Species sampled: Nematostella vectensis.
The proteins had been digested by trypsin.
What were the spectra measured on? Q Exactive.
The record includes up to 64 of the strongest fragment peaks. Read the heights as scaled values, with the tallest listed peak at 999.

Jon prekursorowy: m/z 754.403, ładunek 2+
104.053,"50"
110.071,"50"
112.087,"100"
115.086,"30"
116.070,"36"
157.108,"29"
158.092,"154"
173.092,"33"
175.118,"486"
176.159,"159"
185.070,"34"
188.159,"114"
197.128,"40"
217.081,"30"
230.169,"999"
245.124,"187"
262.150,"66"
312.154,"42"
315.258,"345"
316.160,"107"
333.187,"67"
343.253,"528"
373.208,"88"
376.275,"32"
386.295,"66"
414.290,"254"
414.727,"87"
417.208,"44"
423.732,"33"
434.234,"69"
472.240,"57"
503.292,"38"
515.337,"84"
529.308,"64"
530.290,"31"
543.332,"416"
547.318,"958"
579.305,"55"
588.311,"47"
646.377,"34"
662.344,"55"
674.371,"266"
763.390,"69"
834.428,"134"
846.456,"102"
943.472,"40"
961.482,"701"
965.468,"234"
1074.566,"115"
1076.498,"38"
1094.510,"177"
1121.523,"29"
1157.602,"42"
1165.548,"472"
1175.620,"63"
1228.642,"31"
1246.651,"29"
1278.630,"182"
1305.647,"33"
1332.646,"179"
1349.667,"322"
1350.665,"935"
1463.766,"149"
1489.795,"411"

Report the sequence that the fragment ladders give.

The neutral mass is 1506.791 Da for the 2+ precursor at m/z 754.403.

In the y series, reading runs from the C-terminus and begins at water plus a proton (19.018):
y1 175.118: +156.100 = R
y2 262.150: +87.032 = S
y3 333.187: +71.037 = A
y4 434.234: +101.047 = T
y5 547.318: +113.084 = L/I
y6 662.344: +115.026 = D
y7 763.390: +101.046 = T
y8 834.428: +71.038 = A
y9 965.468: +131.040 = M
y10 1094.510: +129.042 = E
y11 1165.548: +71.038 = A
Final y -> MH+: 342.25 = L/I with the terminal +229.16

b series, read from the N-terminus, beginning at a proton (1.007):
b1 343.253: +342.246 = L/I with the terminal +229.16
b2 414.290: +71.037 = A
b3 543.332: +129.042 = E
b4 674.371: +131.039 = M
b6 846.456: +172.085 = a mass that would fit A + T
b7 961.482: +115.026 = D
b8 1074.566: +113.084 = L/I
b9 1175.620: +101.054 = T
b10 1246.651: +71.031 = A
Beyond the last b ion, up to the whole peptide (MH+, less water): 243.14 = a mass that would fit R + S

The peptide matched here is [+229.1629]-LAEMATDLTASR; its mass is calculated as 1506.791 Da. Telling L from I takes more than these masses.

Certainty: 0.99
Peaks accounted for: 175.118 is y1+, 262.150 is y2+, 333.187 is y3+, 434.234 is y4+, 547.318 is y5+, 662.344 is y6+, 763.390 is y7+, 834.428 is y8+, 965.468 is y9+, 1094.510 is y10+, 1165.548 is y11+, 343.253 is b1+, 414.290 is b2+, 543.332 is b3+, 674.371 is b4+, 846.456 is b6+, 961.482 is b7+, 1074.566 is b8+, 1175.620 is b9+, 1246.651 is b10+, 157.108 is y1-H2O+, 158.092 is y1-NH3+, 245.124 is y2-NH3+, 316.160 is y3-NH3+, 417.208 is y4-NH3+, 529.308 is y5-H2O+, 530.290 is y5-NH3+, 1076.498 is y10-H2O+, 943.472 is b7-H2O+, 1157.602 is b9-H2O+, 1228.642 is b10-H2O+, 315.258 is a1+, 386.295 is a2+, 515.337 is a3+, 646.377 is a4+, 173.092 is int AT, 217.081 is int TD, 373.208 is int LTAS, 104.053 is imm(M), 112.087 is imm(R-NH3), 230.169 is tag ion